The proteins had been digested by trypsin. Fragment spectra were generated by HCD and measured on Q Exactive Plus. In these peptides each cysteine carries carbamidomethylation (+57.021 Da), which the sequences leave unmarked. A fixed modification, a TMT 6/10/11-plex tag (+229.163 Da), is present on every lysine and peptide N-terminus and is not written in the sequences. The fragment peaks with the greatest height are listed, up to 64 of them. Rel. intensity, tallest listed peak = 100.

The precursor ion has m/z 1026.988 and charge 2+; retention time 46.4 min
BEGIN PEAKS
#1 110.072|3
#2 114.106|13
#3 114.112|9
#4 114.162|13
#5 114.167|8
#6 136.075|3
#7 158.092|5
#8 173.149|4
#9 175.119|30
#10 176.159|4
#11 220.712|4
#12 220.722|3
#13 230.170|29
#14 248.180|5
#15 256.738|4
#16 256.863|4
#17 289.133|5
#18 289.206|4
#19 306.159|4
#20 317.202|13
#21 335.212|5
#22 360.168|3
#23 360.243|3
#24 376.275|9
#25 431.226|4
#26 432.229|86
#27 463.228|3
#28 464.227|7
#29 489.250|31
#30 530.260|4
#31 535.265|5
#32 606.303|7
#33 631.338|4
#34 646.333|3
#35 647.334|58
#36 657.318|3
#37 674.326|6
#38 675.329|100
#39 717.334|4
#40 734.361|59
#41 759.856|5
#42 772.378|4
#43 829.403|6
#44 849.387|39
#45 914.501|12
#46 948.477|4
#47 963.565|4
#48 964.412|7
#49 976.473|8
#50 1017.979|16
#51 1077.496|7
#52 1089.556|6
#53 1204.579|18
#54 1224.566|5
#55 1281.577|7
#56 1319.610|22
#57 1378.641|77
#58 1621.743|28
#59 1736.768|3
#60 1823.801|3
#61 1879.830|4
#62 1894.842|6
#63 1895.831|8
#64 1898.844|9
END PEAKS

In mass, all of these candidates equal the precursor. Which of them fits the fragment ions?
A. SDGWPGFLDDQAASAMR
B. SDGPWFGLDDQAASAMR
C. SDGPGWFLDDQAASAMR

Candidate A. b and y ions matched to peaks: 24 for A, 20 for B and 20 for C.

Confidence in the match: 0.99
Assignments: 158.092 y1-NH3; 175.119 y1; 230.170 cleaved tag; 289.133 y2-NH3; 289.206 a1; 306.159 y2; 317.202 b1; 360.168 y3-NH3; 432.229 b2; 464.227 y4; 489.250 b3; 530.260 int(PGFLD); 535.265 y5; 606.303 y6; 647.334 a4; 657.318 b4-H2O; 675.329 b4; 717.334 y7-NH3; 734.361 y7; 772.378 b5; 829.403 b6; 849.387 y8; 948.477 a7; 964.412 y9; 976.473 b7; 1017.979 p-H2O(2+); 1077.496 y10; 1089.556 b8; 1204.579 b9; 1224.566 y11; 1281.577 y12; 1319.610 b10; 1378.641 y13; 1621.743 y15; 1736.768 y16